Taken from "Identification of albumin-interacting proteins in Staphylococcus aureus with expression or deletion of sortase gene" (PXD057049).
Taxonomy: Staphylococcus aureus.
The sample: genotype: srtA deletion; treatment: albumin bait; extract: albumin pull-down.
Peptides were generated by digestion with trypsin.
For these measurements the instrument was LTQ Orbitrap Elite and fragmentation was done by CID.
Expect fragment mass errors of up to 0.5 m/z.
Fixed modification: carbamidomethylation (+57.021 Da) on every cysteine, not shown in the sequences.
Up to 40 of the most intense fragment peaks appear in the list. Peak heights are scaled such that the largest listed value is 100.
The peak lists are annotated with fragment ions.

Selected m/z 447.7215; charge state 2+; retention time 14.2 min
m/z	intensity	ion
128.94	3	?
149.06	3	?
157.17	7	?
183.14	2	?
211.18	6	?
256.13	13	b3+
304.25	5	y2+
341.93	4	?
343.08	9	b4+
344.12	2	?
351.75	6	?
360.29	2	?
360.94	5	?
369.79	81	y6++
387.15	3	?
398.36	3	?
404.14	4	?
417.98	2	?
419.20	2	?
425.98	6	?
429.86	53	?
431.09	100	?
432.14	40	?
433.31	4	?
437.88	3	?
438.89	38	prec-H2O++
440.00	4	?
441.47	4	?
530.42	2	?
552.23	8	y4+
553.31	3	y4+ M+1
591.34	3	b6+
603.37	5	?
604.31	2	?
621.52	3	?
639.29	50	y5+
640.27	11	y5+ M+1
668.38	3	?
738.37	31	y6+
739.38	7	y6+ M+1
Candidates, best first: {"GVVSTM[+15.9949]ER": "confident"}
Modifications: oxidation on M6
Chemical formula: C35H63N11O14S
Calculated monoisotopic mass: 893.4277 Da
Intensity explained: 48%
Cleavages seen: 4 of 7
Protein match: Threonine--tRNA ligase (thrS, P67584)
Organism: Staphylococcus aureus
Order not shown by the fragments: G1-V2, T5-M6, E7-R8